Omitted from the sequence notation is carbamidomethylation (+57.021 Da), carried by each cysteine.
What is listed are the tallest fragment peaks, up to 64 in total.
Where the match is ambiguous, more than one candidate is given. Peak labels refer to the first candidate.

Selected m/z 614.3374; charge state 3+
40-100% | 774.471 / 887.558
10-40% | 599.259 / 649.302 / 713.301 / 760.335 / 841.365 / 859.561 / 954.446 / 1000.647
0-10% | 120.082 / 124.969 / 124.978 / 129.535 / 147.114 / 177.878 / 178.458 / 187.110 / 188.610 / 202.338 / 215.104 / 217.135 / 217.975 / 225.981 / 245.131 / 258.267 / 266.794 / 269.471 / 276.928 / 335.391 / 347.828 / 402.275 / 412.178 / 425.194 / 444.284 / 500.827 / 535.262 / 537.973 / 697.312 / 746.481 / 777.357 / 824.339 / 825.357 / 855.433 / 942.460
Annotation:
ion	m/z
y1	147.114
y3	425.194
y5	599.259
y6	713.301
y7	841.365
y8	954.446
b6	774.471
b7	887.558
b7++	444.284
b8	1000.647
b8++	500.827
y5-CH4SO	535.262
y6-CH4SO	649.302
y7-NH3	824.339
y7-H2O++	412.178
a6	746.481
a7	859.561
PF-CO internal	217.135
PF internal	245.131
imm F	120.082
Best match: LLRPFFLLQNSSMM(+15.99)K
Match probability: 0.50
Competing matches: LLRPFFLLQNSSM(+15.99)MK - 0.50
The site of the modification is ambiguous.
Source protein: Two pore channel protein 2 (TPCN2, Q8NHX9); Species: Homo sapiens; Observed mass: 1839.990 Da

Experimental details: Organism: Homo sapiens. The digestion used trypsin. The fragments were produced by HCD.